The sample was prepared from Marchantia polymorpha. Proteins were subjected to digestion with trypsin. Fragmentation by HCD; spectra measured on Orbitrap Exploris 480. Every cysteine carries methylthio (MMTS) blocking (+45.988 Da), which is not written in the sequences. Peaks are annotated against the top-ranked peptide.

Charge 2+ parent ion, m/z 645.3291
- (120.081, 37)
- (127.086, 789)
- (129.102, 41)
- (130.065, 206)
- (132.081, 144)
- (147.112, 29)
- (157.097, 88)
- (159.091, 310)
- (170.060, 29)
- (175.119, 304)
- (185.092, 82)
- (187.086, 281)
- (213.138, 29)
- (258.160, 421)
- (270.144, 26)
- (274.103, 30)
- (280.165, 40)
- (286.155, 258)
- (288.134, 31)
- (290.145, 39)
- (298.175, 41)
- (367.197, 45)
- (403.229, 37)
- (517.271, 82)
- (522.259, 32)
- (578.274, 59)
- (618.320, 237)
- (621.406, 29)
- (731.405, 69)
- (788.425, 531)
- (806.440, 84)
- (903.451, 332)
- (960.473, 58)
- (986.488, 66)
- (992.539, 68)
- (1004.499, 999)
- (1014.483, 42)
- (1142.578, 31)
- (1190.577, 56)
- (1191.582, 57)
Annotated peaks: 175.119: y1 +R, 290.145: y2 +D, 403.229: y3 +L, 517.271: y4 +N, 618.320: y5 +T, 731.405: y6 +L, 788.425: y7 +G, 903.451: y8 +D, 1004.499: y9 +T, 1190.577: y10 +W, 286.155: b2 +VW, 986.488: y9-H2O, 258.160: a2, 274.103: internal TDG, 288.134: internal WT, 159.091: immonium W, 1191.582: y10 M+1
Proposed peptide: VWTDGLTNLDR [99%]
Formula: C56H88N16O19
Cleavages seen: 10 of 10
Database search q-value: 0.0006
Source protein: Ribulose bisphosphate carboxylase large chain (rbcL, P06292)
Location: 69-79
Protein's organism: Marchantia polymorpha
Specificity: one end was not made by the enzyme
Order taken from the database: none